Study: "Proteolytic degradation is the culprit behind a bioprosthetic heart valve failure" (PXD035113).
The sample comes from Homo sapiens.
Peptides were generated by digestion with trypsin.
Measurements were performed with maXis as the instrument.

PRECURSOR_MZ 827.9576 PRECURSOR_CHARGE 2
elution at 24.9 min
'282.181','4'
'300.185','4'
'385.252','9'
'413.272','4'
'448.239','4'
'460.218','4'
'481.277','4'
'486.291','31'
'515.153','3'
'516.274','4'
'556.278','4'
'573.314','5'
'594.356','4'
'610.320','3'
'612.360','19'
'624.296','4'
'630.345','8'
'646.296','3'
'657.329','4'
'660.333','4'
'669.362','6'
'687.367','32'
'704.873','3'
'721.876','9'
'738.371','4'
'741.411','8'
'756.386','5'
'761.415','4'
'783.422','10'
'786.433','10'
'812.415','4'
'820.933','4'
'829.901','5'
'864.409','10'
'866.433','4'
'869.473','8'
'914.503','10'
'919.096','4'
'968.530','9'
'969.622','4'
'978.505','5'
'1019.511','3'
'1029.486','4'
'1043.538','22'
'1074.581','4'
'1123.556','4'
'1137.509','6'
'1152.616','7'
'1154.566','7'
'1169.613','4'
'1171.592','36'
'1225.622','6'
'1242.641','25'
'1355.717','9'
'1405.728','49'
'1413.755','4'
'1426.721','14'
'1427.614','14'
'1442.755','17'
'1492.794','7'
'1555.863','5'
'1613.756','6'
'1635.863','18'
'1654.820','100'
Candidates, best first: {"KELLQEQLEQLQR": "90%"}
PTMs: none; Molecular formula: C71H123N21O24; Calculated monoisotopic mass: 1653.9050 Da; Backbone bonds with an ion: 4 of 12; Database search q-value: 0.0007; Source protein: NF-kappa-B essential modulator (IKBKG, Q9Y6K9); Residues: 326-338; Taxon: Homo sapiens; Order not fixed by the main ion series: K1-L4, L8-R13
Marked peaks: 1171.59 y9; 1043.54 y8; 612.36 b5; 914.50 y7; 786.43 y6; 869.47 b7; 741.41 b6; 1154.57 y9-NH3; 594.36 b5-H2O